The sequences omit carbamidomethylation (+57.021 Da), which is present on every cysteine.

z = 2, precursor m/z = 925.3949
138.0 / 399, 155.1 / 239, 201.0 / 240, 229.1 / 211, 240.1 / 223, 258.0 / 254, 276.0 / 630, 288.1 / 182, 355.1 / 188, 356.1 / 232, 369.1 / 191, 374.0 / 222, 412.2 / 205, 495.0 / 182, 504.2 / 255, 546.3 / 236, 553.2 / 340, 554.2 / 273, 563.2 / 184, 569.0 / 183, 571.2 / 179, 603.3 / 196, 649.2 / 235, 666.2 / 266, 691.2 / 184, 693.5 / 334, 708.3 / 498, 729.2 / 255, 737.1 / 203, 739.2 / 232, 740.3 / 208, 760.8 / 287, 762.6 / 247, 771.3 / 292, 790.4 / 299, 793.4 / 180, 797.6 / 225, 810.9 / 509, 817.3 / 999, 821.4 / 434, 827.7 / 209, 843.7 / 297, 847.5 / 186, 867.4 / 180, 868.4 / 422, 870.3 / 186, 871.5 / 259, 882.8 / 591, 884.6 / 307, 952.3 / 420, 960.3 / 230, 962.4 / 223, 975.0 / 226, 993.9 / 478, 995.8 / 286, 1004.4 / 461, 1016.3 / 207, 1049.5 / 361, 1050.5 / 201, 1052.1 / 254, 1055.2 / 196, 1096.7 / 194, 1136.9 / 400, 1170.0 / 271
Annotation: 504.2 -> y4+, 708.3 -> y6+, 821.4 -> y7+, 952.3 -> y8+, 1049.5 -> y9+, 201.0 -> b2-H2O+, 258.0 -> b3-H2O+ or y2-H2O+, 276.0 -> b3+ or y2+, 1050.5 -> y9+ isotope
Best match: AM[Oxidation]GYDSCPMIGFDIEK
Confidence: 0.90
Alternatives: none
Calculated monoisotopic mass: 1848.7732 Da
Error: +1.1 ppm
Share of listed intensity explained: 18%
Backbone bonds with an ion: 5 of 15
Source protein: Nitroreductase (Tery_2657, Q111H3)
Protein positions: 141-156
Organism: Trichodesmium erythraeum
Measured neutral mass: 1848.775 Da

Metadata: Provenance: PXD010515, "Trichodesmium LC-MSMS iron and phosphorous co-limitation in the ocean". Material from Trichodesmium erythraeum IMS101 was analysed. Experimental condition: strain: IMS101. The enzyme used for digestion was trypsin. Data acquired on Orbitrap Fusion. Fragments were measured at unit resolution, so match them within 0.5 m/z.